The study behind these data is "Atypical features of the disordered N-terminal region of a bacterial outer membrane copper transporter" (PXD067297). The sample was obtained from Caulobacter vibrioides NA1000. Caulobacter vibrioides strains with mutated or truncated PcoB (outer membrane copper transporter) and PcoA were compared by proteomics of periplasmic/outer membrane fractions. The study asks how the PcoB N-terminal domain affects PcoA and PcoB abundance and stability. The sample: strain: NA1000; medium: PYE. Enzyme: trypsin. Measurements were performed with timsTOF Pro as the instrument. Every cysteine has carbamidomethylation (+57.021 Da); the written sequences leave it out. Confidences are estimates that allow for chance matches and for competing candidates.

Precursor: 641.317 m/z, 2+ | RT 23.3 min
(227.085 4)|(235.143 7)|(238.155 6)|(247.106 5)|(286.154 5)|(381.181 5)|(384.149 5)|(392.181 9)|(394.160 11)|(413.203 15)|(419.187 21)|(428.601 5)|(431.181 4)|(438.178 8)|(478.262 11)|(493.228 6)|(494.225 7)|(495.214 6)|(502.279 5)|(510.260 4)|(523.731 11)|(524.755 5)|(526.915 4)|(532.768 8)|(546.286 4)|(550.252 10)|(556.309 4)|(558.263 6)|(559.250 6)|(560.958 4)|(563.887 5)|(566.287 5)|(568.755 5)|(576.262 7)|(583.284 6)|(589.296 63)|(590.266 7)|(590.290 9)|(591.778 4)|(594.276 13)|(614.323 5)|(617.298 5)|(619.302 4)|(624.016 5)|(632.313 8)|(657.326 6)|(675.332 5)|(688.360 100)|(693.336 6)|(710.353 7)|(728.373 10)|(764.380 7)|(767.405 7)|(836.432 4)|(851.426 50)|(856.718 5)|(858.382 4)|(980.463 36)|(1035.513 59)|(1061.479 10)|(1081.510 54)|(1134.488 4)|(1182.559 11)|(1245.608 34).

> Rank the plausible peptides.
VTTEYVAVEDR, very high

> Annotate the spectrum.
688.360 (y6), 589.296 (y5), 1081.510 (y9), 851.426 (y7), 980.463 (y8), 419.187 (y3), 413.203 (b4-H2O), 594.276 (b5), 1182.559 (y10), 394.160 (int TEY), 392.181 (int EYV), 632.313 (precursor-H2O++), 764.380 (b7), 576.262 (b5-H2O), 493.228 (int TEYV), 693.336 (b6), 675.332 (b6-H2O), 591.778 (y10++)

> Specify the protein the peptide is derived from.
Uncharacterized protein (CCNA_03147, A0A0H3CE24), residues 52 to 62.

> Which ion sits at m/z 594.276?
mz=594.276; ion=b5; description=the first 5 residues (VTTEY), charge 1+